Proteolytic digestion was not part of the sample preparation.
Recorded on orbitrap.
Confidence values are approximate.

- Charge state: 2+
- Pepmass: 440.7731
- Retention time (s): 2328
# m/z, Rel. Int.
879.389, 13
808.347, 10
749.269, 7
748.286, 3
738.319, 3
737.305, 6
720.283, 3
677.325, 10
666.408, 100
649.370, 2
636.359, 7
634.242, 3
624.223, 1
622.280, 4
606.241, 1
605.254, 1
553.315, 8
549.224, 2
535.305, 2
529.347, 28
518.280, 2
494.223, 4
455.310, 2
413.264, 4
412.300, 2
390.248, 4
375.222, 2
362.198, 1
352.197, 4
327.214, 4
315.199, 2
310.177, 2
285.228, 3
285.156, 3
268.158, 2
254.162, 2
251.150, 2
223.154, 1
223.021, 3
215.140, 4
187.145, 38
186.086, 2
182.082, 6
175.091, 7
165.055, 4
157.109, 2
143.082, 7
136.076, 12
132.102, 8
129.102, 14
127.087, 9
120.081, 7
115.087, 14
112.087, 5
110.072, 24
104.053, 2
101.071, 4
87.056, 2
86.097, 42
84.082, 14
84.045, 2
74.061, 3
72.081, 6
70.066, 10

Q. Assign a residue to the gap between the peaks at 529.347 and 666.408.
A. The residue mass of histidine (H) is 137.059, which matches the gap of 137.061.

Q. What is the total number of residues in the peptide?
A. The peptide has 8 residues.

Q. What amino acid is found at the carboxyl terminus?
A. The residue is leucine or isoleucine (L/I).

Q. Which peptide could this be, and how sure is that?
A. TLHGRAIL
Confidence in the match: very strong
Also possible: n/a

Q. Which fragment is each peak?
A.
m/z 74.061: a1+
m/z 86.097: imm. L/I
m/z 110.072: imm. H
m/z 112.087: imm. R-NH3
m/z 132.102: y1+
m/z 187.145: a2+
m/z 215.140: b2+
m/z 223.154: int(LH-CO)
m/z 251.150: int(LH)
m/z 352.197: b3+
m/z 375.222: b7++
m/z 390.248: y7++
m/z 529.347: y5+
m/z 636.359: b6+
m/z 666.408: y6+